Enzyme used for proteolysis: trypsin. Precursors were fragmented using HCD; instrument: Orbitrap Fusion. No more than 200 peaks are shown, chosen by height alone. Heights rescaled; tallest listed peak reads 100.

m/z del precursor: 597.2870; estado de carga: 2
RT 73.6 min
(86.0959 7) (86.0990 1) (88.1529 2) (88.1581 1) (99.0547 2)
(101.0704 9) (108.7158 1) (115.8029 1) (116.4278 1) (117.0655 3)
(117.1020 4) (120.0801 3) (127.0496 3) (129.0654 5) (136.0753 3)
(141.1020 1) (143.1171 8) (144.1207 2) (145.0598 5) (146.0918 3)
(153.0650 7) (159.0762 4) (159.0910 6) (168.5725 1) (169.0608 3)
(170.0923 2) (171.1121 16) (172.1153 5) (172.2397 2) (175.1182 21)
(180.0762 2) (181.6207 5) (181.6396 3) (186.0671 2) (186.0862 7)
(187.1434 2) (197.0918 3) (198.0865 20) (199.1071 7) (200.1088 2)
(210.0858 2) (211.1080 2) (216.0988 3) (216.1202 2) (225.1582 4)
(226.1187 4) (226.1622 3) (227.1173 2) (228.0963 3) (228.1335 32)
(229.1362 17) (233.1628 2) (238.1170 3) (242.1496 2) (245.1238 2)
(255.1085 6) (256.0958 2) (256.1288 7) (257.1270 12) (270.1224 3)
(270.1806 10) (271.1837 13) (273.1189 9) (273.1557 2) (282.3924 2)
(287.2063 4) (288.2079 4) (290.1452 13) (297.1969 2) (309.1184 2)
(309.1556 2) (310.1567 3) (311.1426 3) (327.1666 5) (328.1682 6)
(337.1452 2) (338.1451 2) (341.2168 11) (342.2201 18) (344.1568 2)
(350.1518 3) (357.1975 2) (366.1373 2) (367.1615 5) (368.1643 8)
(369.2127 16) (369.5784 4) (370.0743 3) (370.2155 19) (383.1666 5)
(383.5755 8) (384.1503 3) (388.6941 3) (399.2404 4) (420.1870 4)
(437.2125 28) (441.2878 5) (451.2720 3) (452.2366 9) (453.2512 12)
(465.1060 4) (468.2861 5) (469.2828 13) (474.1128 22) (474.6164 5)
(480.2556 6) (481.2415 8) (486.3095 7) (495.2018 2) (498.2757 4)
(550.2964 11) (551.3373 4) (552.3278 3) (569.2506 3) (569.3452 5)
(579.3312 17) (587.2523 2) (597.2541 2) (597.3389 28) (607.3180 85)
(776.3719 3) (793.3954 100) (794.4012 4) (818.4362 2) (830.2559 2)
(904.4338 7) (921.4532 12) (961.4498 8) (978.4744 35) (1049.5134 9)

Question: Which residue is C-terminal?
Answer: Arginine, i.e. R.

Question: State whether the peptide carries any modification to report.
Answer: No reportable modification.

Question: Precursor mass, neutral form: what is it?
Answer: The value is 1192.559 Da, the product of (m/z − 1.00728) and 2.

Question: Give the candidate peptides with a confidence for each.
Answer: GSAGQWGLFDR
Match confidence: almost certain, 99%

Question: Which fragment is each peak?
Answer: imm. L/I at 86.0959, imm. Q at 101.0704, a2 at 117.0655, imm. F at 120.0801, b2-H2O at 127.0496, int. AG at 129.0654, int. GL-CO at 143.1171, int. GL-CO isotope at 144.1207, b2 at 145.0598, int. SA at 159.0762, imm. W at 159.0910, int. GL at 171.1121, int. GL isotope at 172.1153, y1 at 175.1182, int. GQ at 186.0862, b3-H2O at 198.0865, b3 at 216.0988, a4 at 245.1238, b4-H2O at 255.1085, b4 at 273.1189, y2 at 290.1452, int. SAGQ at 344.1568, b5-H2O at 383.1666, b5-NH3 at 384.1503, y3-NH3 at 420.1870, y3 at 437.2125, y4 at 550.2964, b6 at 587.2523, y5 at 607.3180, y6-NH3 at 776.3719, y6 at 793.3954, y6 isotope at 794.4012, b9 at 904.4338, y7 at 921.4532, y8-NH3 at 961.4498, y8 at 978.4744, y9 at 1049.5134

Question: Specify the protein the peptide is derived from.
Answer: Thylakoid lumenal 29 kDa protein, chloroplastic (TL29, P82281), residues 218 to 228; the same sequence is also encoded elsewhere (other genes: 2).

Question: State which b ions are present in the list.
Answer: b2, b3, b4, b6 and b9.

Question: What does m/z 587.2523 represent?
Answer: m/z: 587.2523 | Ion: b6 | Description: the first 6 residues (GSAGQW), charge 1+